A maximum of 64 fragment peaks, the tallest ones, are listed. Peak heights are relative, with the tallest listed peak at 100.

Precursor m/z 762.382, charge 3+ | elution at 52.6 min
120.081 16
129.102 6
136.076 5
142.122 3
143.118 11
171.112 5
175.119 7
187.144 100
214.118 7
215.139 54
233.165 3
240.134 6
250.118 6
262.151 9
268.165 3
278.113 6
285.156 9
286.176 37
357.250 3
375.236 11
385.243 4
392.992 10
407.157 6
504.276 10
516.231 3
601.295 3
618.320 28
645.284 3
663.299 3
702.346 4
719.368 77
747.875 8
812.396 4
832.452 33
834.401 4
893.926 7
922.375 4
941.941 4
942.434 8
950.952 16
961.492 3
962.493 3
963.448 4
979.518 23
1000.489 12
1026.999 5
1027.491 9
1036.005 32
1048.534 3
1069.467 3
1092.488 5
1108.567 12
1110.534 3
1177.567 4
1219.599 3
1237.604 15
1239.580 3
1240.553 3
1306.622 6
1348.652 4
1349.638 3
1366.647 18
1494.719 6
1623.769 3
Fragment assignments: 187.14 = a2+, 719.37 = y6+, 215.14 = b2+, 286.18 = b3+, 832.45 = y7+, 1036.01 = y17++, 618.32 = y5+, 979.52 = y8+, 1366.65 = y11+, 120.08 = Imm-F, 950.95 = y15++, 1237.60 = y10+, 1108.57 = y9+, 1000.49 = y16++, 143.12 = internal-AV-CO, 375.24 = y3+, 504.28 = y4+, 262.15 = y2+, 1027.49 = y17-NH3++, 285.16 = internal-AVN, 747.88 = y12++, 942.43 = y15-NH3++, 175.12 = y1+, 214.12 = internal-VN, 893.93 = y14++, 407.16 = internal-NYE, 1306.62 = b11+, 278.11 = internal-NY, 250.12 = internal-NY-CO, 171.11 = internal-AV, 1027.00 = y17-H2O++, 136.08 = Imm-Y, 834.40 = b14++, 702.35 = y6-NH3+, 1348.65 = y11-H2O+, 941.94 = y15-H2O++, 812.40 = y13++, 1177.57 = b10+, 385.24 = b4+, 601.30 = y5-NH3+, 357.25 = a4+, 962.49 = y8-NH3+, 1623.77 = y13+, 516.23 = internal-EKEE, 268.17 = b3-H2O+, 1219.60 = y10-H2O+, 1048.53 = b9+
Best candidate: TLAVNYEKEEEFLTNELSR (high, 99%)
Modified residues: none
Theoretical neutral mass: 2284.1223 Da
Matched intensity: 90%
Bond coverage: 17 of 18
Protein's organism: Homo sapiens
Order not shown by the fragments: T1-L2

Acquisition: Taxonomy: Homo sapiens. Spectra were acquired by HCD fragmentation.